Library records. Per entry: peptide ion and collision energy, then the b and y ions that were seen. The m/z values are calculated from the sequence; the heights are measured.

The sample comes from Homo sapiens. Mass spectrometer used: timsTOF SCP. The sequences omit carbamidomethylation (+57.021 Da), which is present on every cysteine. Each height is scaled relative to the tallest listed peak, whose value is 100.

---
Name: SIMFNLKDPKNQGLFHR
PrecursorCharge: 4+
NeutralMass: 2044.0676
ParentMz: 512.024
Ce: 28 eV
peak_mz: [286.6688, 312.1779, 379.2088, 436.2303, 459.2463, 479.2323, 500.2778, 548.8041, 572.3303, 629.3518, 670.3651, 726.9072, 757.4104, 783.9286, 857.4628, 871.4533, 999.5483, 1046.5339, 1096.6011, 1211.6279]
RelativeIntensity: [58, 79, 31, 34, 48, 50, 71, 100, 37, 67, 89, 58, 56, 39, 54, 50, 50, 34, 35, 8]
ann: ["y4(2+)", "y2", "y6(2+)", "y7(2+)", "y3", "b4", "y8(2+)", "y9(2+)", "y4", "y5", "y11(2+)", "y12(2+)", "y6", "y13(2+)", "y14(2+)", "y7", "y8", "b9", "y9", "y10"]

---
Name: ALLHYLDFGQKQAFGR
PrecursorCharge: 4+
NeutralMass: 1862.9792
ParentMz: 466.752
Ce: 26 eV
peak_mz: [379.2088, 435.2714, 446.2434, 450.2459, 487.2607, 519.7776, 577.2911, 578.3045, 598.3348, 706.3995, 715.3648, 783.8942, 891.4796]
RelativeIntensity: [50, 49, 47, 63, 45, 100, 69, 44, 29, 69, 44, 47, 37]
ann: ["y3", "b4", "y8(2+)", "y4", "b8(2+)", "y9(2+)", "y10(2+)", "y5", "b5", "y6", "y12(2+)", "y13(2+)", "y8"]

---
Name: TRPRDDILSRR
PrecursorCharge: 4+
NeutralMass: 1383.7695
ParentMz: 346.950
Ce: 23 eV
peak_mz: [313.6721, 322.7137, 371.1855, 380.2272, 418.2521, 427.7276, 437.7407, 484.2696, 531.3362, 564.3176]
RelativeIntensity: [49, 75, 100, 40, 33, 49, 54, 40, 31, 60]
ann: ["b5(2+)", "y5(2+)", "b6(2+)", "y6(2+)", "y3", "b7(2+)", "y7(2+)", "b8(2+)", "y4", "y9(2+)"]

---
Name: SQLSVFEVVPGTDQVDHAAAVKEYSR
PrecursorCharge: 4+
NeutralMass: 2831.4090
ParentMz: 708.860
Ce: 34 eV
peak_mz: [216.0979, 329.1819, 416.2140, 425.2143, 426.7323, 462.2509, 515.2824, 554.2569, 566.2989, 662.3508, 682.3519, 737.3759, 781.4203, 791.3934, 845.4132, 852.4574, 873.9239, 890.4618, 922.4503, 923.4945, 971.9845, 994.5316, 1246.6174]
RelativeIntensity: [87, 41, 38, 51, 53, 33, 35, 17, 44, 52, 72, 27, 22, 57, 38, 77, 33, 20, 100, 32, 52, 8, 18]
ann: ["b2", "b3", "b4", "y3", "y7(2+)", "y8(2+)", "b5", "y4", "y10(2+)", "b6", "y5", "y13(2+)", "y6", "b7", "y15(2+)", "y7", "y16(2+)", "b8", "y17(2+)", "y8", "y18(2+)", "y9", "y11"]

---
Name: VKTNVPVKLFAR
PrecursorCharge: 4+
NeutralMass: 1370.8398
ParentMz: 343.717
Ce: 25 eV
peak_mz: [317.7054, 329.2183, 393.2245, 415.7660, 443.2613, 506.3085, 634.4035, 733.4719]
RelativeIntensity: [100, 27, 53, 80, 47, 64, 44, 31]
ann: ["y5(2+)", "b3", "y3", "y7(2+)", "b4", "y4", "y5", "y6"]